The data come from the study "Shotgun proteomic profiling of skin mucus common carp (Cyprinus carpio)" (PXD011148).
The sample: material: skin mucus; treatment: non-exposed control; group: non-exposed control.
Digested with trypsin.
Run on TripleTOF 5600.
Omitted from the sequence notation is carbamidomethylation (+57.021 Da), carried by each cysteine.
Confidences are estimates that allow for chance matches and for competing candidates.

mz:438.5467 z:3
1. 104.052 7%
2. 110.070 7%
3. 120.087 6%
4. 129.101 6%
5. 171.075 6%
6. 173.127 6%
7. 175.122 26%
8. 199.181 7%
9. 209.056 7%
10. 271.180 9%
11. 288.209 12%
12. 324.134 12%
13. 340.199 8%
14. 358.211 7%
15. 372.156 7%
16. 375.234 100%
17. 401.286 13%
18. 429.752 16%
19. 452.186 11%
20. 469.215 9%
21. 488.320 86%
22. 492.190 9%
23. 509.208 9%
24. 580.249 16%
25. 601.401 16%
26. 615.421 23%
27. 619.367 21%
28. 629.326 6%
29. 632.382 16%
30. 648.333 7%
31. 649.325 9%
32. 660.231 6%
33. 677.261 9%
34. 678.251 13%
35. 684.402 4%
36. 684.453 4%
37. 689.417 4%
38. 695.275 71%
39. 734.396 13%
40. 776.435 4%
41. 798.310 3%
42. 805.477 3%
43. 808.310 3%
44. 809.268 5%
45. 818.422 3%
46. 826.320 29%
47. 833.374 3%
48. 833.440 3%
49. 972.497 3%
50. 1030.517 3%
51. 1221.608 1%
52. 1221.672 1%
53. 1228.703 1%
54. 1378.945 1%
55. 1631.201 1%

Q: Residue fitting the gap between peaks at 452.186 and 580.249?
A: The interval measures 128.063 and matches glutamine (Q), residue mass 128.059.

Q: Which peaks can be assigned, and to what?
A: immonium M 104.05, immonium H 110.07, y1 175.12, y2-NH3 271.18, y2 288.21, b3 324.13, int(QQD) 372.16, b4 452.19, b5 580.25, y5 619.37, b6-H2O 677.26, b6-NH3 678.25, b6 695.28, y6 734.40, y8-H2O 972.50

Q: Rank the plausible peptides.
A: DAHQQDM(ox)IALR
How sure: 98%

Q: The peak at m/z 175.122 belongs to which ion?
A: The annotation at m/z 175.122 is y1, which stands for the last residue (R), charge 1+.

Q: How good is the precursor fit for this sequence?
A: Theory gives m/z 438.5471; the error is then -0.8 ppm.

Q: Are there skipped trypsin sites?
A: There are none.

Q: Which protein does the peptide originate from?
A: Keratin, type I cytoskeletal 47 kDa-like (LOC109084359, A0A9Q9ZTI9), residues 270 to 280 (shared; other genes: 7).